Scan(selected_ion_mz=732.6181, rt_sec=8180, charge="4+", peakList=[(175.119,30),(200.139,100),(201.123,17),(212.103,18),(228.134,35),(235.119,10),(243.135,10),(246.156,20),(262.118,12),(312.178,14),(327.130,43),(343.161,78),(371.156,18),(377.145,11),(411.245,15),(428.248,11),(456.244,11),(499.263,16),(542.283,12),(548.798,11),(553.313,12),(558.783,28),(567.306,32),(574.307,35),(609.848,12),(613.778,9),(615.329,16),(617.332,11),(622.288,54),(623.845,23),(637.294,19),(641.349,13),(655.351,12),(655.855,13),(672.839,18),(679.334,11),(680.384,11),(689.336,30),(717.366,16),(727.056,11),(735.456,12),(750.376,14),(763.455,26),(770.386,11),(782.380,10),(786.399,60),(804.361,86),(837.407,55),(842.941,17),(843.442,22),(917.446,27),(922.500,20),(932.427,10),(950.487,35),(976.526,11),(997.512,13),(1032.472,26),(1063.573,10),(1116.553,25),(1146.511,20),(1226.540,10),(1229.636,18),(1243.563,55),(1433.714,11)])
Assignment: (cam)-GLDIPHVAHVVNFDLPNDIDDYVHR, probability 70%; something else, probability 30%
Observed mass: 2926.443 Da
Assignments: 175.119 -> y1, 312.178 -> y2, 411.245 -> y3, 574.307 -> y4, 689.336 -> y5, 804.361 -> y6, 917.446 -> y7, 1032.472 -> y8, 1146.511 -> y9, 1243.563 -> y10, 622.288 -> y10²⁺, 228.134 -> b2, 343.161 -> b3, 456.244 -> b4, 997.512 -> b9, 499.263 -> b9²⁺, 548.798 -> b10²⁺, 655.351 -> b12²⁺, 786.399 -> b14²⁺, 842.941 -> b15²⁺, 1226.540 -> y10-NH3, 613.778 -> y10-NH3²⁺, 200.139 -> a2, 428.248 -> a4, 212.103 -> internal-PN, 235.119 -> internal-PH, 262.118 -> internal-NF, 327.130 -> internal-PND, 377.145 -> internal-NFD, 542.283 -> internal-PHVAH, 641.349 -> internal-PHVAHV, 655.855 -> b12²⁺ 13C, 843.442 -> b15²⁺ 13C

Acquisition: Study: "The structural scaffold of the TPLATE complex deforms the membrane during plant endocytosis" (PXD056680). The sample was prepared from Arabidopsis thaliana. The proteins underwent trypsin digestion.